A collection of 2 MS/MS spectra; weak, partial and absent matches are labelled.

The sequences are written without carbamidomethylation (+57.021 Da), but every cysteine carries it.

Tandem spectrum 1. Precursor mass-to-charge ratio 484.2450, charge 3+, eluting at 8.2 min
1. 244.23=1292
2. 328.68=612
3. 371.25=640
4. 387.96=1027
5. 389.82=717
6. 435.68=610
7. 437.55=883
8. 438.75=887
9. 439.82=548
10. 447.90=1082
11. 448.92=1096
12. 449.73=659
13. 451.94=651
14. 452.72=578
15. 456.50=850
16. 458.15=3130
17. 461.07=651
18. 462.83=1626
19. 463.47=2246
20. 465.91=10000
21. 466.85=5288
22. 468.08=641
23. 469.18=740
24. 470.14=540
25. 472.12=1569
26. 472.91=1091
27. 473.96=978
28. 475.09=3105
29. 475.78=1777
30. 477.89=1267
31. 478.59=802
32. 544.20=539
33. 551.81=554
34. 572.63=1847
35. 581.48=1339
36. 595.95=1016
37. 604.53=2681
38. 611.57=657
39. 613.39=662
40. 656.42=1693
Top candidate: M(ox)KNYNKPWEPK
ID confidence: low, 45%
Next best: anything else (low, 55%)
Peak annotations: y2+ at 244.23, y5++ at 328.68, p-H2O+++ at 478.59, b9++ at 604.53, y5+ at 656.42

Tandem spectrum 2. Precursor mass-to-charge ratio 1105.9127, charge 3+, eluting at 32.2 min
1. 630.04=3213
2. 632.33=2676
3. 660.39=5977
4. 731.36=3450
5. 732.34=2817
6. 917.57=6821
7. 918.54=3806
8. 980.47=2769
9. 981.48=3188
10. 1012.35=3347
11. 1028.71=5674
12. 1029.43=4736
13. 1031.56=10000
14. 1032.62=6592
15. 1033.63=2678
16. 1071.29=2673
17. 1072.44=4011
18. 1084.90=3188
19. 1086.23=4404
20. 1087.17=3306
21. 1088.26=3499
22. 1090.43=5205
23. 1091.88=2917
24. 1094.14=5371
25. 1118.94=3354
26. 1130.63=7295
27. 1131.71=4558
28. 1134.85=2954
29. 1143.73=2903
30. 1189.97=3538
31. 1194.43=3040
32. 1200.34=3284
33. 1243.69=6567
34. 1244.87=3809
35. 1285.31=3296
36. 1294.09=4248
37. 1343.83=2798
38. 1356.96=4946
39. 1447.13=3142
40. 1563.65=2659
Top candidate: YTLNILEEIGGGQKVNDDIIVNWVNETLR
ID confidence: fairly high, 90%
Chemical formula: C147H235N39O48 | Backbone bonds with an ion: 7 of 28 | Protein's organism: Homo sapiens | Stretches of unproven order: Y1-G12, Q13-I19, N25-R29
Peak annotations: y5+ at 632.33, y6+ at 731.36, y7+ at 917.57, y7+ M+1 at 918.54, b18++ or y26+++ at 980.47, y17++ at 1028.71, y8+ at 1031.56, y8+ M+1 at 1032.62, y9+ at 1130.63, y9+ M+1 at 1131.71, b21-NH3++ at 1134.85, b22++ at 1200.34, y10+ at 1243.69, y10+ M+1 at 1244.87

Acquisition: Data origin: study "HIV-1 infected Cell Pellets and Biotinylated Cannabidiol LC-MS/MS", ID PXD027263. Source species: Homo sapiens. The study asks whether cannabidiol (CBD) acts on autophagy in HIV-1 infected myeloid cells. Lysates of HIV-1 infected U1 monocytes and PMA-differentiated U1 macrophages were pulled down with biotinylated CBD or D-biotin control on streptavidin beads, washed at low (TNE50) or high (TNE300) salt, and bound proteins were identified by LC-MS/MS. The digestion used trypsin. Mass spectrometer: Orbitrap Fusion. Fragmentation method: CID. Expect fragment mass errors of up to 0.5 m/z.